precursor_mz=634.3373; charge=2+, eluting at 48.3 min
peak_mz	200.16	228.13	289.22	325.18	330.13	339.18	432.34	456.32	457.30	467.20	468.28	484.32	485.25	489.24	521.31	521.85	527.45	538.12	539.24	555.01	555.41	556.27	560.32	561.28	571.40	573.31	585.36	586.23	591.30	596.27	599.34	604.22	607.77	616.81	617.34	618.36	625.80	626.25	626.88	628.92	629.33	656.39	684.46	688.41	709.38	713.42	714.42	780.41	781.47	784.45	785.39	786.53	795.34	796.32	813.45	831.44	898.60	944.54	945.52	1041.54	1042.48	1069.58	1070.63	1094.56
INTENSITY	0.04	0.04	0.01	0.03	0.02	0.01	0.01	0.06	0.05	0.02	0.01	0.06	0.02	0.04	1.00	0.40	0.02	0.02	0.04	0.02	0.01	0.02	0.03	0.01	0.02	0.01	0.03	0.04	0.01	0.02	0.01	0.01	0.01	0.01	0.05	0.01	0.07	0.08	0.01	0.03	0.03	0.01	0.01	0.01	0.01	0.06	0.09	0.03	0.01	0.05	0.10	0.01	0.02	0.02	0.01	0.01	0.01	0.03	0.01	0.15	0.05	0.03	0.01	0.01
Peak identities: 200.16 [b2], 228.13 [y2-H2O], 484.32 [b5], 485.25 [b5+i], 585.36 [y5], 626.25 [precursor-NH3²⁺], 713.42 [y7]
Peptide call: AQGNLAGAEPLAR (90%)
Elemental formula: C53H90N18O18
Mass error: -6.3 ppm
Intensity explained: 10%
Taxon: Prymnesium parvum
Order taken from the database: A1-Q2, G3-L5, G7-A8, E9-R13

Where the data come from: Organism of origin: Prymnesium parvum. Sample conditions: strain: 12B1; material: lyophilized cell pellet; extract: tryptic peptides (urea/SDS lysate). The peptides result from digestion with trypsin. The peptide ions were fragmented by CID; the mass spectrometer was Orbitrap Fusion. Fragment tolerance: 0.5 m/z.